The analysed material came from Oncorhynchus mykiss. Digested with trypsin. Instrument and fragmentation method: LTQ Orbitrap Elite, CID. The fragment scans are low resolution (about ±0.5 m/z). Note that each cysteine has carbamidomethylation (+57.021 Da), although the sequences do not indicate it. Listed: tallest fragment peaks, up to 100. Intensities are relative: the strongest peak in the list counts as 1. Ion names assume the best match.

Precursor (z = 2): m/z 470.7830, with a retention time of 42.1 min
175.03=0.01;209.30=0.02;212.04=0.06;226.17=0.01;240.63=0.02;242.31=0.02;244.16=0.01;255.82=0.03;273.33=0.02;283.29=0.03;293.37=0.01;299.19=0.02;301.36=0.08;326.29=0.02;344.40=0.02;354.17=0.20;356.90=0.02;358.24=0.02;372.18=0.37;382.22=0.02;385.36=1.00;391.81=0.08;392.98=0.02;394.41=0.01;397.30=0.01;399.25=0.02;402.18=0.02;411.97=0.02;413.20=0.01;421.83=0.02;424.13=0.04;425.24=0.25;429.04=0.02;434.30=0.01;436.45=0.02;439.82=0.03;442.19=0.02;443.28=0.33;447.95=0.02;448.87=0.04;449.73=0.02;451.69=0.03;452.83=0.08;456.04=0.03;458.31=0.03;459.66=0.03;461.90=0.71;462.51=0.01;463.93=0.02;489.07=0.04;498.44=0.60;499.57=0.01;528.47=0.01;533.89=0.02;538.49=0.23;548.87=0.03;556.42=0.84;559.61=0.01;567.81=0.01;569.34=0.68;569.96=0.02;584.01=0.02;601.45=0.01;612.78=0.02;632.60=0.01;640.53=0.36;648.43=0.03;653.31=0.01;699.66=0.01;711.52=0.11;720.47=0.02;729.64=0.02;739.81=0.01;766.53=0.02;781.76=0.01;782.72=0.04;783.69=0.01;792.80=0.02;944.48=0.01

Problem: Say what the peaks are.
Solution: 273.33 is a4 | 283.29 is b4-H2O | 301.36 is b4 | 354.17 is b5-H2O | 372.18 is b5 | 385.36 is y3 | 391.81 is y8++ | 425.24 is b6-H2O | 443.28 is b6 | 461.90 is p-H2O++ | 498.44 is y4 | 499.57 is y4 M+1 | 538.49 is b7-H2O | 556.42 is b7 | 569.34 is y5 | 640.53 is y6 | 711.52 is y7 | 782.72 is y8 | 783.69 is y8 M+1

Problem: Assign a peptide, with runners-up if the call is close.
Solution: GTAAAALPLR, 99%